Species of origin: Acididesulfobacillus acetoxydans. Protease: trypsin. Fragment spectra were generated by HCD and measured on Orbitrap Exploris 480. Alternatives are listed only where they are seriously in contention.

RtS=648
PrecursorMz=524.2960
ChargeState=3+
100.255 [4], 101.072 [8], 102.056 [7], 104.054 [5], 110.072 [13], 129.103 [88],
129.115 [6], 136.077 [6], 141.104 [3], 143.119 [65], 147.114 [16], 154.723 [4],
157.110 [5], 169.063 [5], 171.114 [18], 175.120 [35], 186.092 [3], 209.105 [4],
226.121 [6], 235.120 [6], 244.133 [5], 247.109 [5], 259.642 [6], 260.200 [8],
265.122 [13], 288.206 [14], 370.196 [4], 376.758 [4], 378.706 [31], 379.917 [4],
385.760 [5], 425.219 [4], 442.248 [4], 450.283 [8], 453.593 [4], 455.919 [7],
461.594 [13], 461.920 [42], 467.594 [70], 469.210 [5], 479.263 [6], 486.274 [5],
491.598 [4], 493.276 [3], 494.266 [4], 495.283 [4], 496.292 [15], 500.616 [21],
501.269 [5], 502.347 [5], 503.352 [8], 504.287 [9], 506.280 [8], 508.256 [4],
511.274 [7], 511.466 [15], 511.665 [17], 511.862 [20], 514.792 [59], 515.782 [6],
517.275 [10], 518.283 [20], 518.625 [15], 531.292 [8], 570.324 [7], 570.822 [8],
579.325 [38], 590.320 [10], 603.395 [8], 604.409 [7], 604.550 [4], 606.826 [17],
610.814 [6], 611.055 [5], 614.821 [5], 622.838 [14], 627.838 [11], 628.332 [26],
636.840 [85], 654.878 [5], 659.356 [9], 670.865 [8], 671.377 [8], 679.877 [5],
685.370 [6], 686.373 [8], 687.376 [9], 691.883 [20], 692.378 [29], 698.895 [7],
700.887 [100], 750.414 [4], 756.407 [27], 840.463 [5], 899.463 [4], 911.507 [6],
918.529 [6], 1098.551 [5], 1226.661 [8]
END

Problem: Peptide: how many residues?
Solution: The peptide has 13 residues.

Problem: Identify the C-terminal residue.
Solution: It is arginine (R).

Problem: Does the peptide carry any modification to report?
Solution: Modifications to report: none.

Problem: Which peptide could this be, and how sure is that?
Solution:
  AVKDEEEIGRIRR: 99%

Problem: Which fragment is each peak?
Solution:
175.120: y1+
385.760: y6++
450.283: y7++
579.325: y9++
636.840: y10++
700.887: y11++
467.594: y11+++
500.616: y12+++
171.114: b2+
157.110: y1-H2O+
570.324: y9-H2O++
627.838: y10-H2O++
628.332: y10-NH3++
691.883: y11-H2O++
692.378: y11-NH3++
141.104: b3-H2O++
143.119: a2+
518.625: parent-NH3+++
102.056: immonium E
129.115: immonium R
570.822: y9-H2O++ iso1